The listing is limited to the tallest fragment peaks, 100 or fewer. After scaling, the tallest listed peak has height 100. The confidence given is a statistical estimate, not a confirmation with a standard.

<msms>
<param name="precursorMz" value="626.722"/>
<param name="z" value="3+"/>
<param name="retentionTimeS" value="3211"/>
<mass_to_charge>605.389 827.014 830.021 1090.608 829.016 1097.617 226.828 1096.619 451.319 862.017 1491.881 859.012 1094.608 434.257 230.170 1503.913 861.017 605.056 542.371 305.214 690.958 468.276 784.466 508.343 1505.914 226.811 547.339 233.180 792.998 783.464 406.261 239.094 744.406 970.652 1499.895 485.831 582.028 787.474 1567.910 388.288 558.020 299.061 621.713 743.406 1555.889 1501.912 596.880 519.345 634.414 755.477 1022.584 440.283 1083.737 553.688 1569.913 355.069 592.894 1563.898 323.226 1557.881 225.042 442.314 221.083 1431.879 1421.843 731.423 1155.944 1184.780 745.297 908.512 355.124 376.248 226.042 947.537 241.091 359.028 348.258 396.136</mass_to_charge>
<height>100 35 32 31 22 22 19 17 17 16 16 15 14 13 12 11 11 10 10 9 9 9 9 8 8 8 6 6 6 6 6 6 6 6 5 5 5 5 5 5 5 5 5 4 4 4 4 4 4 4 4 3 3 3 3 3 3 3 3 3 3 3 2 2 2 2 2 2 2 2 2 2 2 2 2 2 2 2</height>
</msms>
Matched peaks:
  451.319 y1
  442.314 y2^2
  970.652 y3
  485.831 y3^2
  1083.737 y4
  542.371 y4^2
  1184.780 y5
  592.894 y5^2
  434.257 b1
  547.339 b2
  908.512 b5
  731.423 b4-CH4SO
  406.261 a1
  519.345 a2
  605.389 p-CH4SO^3
  305.214 cleaved tag
Candidate peptides:
1. [TMTpro]-ELM[Oxidation]TISK[TMTpro]K[TMTpro] (prob. 0.90)
Modifications: a TMTpro tag on the N-terminus, oxidation on M3, a TMTpro tag on K7 and a TMTpro tag on K8
Theoretical neutral mass: 1877.1478 Da
Share of listed intensity explained: 28%
Bond coverage: 7 of 7
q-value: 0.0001
Measured neutral mass: 1877.144 Da

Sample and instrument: The protein sample was treated with trypsin for digestion. MS instrument: Orbitrap Fusion Lumos.